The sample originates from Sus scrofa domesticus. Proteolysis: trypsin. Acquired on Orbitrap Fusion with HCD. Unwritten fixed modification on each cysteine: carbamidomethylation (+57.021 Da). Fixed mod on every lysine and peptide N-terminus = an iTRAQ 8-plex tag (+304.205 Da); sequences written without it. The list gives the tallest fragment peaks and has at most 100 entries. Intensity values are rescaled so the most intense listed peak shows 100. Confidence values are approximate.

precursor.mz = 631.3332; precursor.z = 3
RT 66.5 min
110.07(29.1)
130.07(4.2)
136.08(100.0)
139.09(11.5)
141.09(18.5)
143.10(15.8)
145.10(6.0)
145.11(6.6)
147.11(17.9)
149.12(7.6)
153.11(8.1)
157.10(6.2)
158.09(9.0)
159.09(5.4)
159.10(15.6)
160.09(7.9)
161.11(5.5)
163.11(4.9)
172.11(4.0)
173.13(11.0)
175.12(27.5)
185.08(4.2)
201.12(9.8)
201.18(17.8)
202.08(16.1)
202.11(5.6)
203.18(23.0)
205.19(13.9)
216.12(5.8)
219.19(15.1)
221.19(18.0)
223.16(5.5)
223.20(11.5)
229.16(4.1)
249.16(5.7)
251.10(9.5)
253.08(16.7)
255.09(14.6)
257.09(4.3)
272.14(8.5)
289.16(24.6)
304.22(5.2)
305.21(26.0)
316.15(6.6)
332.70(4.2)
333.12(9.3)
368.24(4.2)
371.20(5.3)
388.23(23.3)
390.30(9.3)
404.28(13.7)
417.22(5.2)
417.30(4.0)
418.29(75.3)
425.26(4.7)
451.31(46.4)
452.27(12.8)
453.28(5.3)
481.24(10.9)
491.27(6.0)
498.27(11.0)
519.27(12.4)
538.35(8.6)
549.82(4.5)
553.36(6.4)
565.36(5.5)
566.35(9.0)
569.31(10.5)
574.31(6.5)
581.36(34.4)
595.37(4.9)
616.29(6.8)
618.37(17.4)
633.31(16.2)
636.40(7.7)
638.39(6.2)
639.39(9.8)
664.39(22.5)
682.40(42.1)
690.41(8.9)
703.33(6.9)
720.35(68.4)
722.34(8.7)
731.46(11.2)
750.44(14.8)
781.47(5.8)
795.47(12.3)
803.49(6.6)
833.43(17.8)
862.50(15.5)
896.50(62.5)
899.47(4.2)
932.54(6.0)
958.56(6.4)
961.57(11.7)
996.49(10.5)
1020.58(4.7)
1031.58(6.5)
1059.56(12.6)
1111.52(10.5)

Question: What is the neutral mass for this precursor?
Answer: The value is 1890.978 Da, the product of (m/z − 1.00728) and 3.

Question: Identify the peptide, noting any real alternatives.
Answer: LYTVDYLSNMVGGR (prob. 0.99)

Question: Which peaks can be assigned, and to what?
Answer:
136.08	immonium Y
157.10	internal VG
158.09	y1-NH3
173.13	internal TV-CO
175.12	y1
201.12	internal TV
202.08	internal SN
272.14	y3-NH3
289.16	y3
316.15	internal TVD
371.20	y4-NH3
388.23	y4
390.30	a1
417.22	y8++
418.29	b1
519.27	y5
553.36	a2
581.36	b2
616.29	y6-NH3
633.31	y6
664.39	b3-H2O
682.40	b3
703.33	y7-NH3
720.35	y7
781.47	b4
833.43	y8
896.50	b5
996.49	y9
1059.56	b6
1111.52	y10

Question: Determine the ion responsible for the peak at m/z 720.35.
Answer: It is y7 at m/z 720.35: the last 7 residues (SNMVGGR), charge 1+.

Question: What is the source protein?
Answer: Bleomycin hydrolase (A0A481BM67), residues 401 to 414 (not unique: other genes encoding it, 2).

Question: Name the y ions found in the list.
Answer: y1, y3, y4, y5, y6, y7, y8, y9 and y10.